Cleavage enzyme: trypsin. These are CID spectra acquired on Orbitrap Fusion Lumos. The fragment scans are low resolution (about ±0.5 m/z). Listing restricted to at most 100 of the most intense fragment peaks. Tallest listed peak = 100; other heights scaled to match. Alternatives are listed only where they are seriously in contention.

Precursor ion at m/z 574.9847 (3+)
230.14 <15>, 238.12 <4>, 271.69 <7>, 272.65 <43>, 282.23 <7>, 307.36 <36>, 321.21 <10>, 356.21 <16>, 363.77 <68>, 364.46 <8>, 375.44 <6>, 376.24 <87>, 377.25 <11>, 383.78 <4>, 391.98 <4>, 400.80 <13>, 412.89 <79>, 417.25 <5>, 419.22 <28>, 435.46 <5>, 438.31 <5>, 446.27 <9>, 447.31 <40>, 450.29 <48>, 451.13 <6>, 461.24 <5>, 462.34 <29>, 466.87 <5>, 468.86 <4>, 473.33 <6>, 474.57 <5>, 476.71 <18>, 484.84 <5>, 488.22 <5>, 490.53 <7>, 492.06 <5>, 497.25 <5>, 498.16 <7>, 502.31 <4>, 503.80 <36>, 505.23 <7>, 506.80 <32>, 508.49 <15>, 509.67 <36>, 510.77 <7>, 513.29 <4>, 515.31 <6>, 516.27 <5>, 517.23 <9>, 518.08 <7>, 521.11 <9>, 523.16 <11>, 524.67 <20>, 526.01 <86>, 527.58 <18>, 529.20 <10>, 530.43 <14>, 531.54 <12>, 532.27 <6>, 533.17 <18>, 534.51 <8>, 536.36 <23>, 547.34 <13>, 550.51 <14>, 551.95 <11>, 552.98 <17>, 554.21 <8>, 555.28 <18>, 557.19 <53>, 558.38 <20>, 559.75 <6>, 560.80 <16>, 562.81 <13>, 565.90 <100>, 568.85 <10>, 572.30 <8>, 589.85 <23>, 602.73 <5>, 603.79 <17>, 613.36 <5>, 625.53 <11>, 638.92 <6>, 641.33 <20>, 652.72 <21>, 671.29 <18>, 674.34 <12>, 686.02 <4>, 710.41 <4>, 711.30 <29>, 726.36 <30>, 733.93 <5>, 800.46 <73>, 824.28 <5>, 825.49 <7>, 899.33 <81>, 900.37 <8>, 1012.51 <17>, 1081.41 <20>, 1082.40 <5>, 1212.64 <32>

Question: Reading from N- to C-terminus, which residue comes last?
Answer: Lysine [K].

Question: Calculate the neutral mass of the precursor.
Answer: 1721.932 Da, which is the difference m/z − 1.00728 multiplied by 3.

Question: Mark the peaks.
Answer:
y1 +K[+229.1629]: 376.24
y2 +A: 447.31
y3++ +P: 272.65
y4 +S[+79.9663]: 711.30
y4++: 356.21
y5++ +L: 412.89
y6++ +V: 462.34
b3 +[+229.1629]-NVE: 572.30
b4 +V: 671.29
b5 +E: 800.46
b5++: 400.80
b6 +V: 899.33
b6++: 450.29
b7 +L: 1012.51
b7++: 506.80
b9++ +S[+79.9663]P: 638.92
b10++ +A: 674.34
y4-H3PO4: 613.36
y4-H3PO4++: 307.36
y5-H3PO4++: 363.77
y6-H3PO4: 825.49
b3-NH3: 555.28
b9-H3PO4++: 589.85
b10-H3PO4++: 625.53
y9++ or y10-H3PO4++: 641.33
y1 iso1: 377.25
b6 iso1: 900.37

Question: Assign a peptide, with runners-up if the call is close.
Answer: [+229.1629]-NVEVEVLS[+79.9663]PAK[+229.1629]
Match confidence: 99%

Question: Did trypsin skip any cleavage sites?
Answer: No missed cleavages.

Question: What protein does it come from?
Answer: Zinc finger protein 518B (ZNF518B, Q9C0D4), residues 310 to 320.